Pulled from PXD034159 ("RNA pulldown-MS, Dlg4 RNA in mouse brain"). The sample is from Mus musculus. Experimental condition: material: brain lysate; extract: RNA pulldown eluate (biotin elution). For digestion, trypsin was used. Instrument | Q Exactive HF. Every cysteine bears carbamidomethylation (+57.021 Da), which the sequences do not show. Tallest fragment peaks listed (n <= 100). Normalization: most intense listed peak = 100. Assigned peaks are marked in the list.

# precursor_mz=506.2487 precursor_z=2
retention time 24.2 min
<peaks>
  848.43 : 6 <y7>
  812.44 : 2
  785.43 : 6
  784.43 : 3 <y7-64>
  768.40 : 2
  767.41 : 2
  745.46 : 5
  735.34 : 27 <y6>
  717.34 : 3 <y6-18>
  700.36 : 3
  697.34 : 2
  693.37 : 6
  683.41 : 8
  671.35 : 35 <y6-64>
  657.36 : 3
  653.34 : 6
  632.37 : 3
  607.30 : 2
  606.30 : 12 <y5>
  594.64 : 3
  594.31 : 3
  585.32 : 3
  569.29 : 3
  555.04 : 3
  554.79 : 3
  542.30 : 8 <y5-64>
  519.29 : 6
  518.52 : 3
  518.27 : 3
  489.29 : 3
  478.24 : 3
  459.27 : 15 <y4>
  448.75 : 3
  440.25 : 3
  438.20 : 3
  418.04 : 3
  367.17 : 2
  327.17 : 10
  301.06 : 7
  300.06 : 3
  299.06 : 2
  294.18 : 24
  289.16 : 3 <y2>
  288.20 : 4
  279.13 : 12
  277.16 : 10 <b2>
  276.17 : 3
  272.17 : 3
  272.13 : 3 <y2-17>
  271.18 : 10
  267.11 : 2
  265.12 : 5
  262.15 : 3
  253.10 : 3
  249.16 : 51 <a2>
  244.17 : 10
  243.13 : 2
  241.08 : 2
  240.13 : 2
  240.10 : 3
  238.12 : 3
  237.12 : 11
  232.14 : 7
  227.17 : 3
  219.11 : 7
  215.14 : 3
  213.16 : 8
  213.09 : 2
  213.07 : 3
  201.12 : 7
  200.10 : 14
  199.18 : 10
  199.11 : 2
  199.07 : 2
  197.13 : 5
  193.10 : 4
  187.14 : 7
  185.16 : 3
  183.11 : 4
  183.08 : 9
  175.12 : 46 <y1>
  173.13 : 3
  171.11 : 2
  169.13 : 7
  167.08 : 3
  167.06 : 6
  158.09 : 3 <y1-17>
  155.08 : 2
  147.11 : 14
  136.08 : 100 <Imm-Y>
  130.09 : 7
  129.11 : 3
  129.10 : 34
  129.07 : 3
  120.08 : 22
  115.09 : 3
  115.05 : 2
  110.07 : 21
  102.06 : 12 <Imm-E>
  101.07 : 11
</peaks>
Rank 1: YLEM[Oxidation]GINR
Reliability: secure, 99%
Modifications: oxidation on M4; Formula: C43H70N12O14S; Precursor mass error: -2.6 ppm; Bonds covered: 6 of 7; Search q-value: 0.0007; Observed mass: 1010.483 Da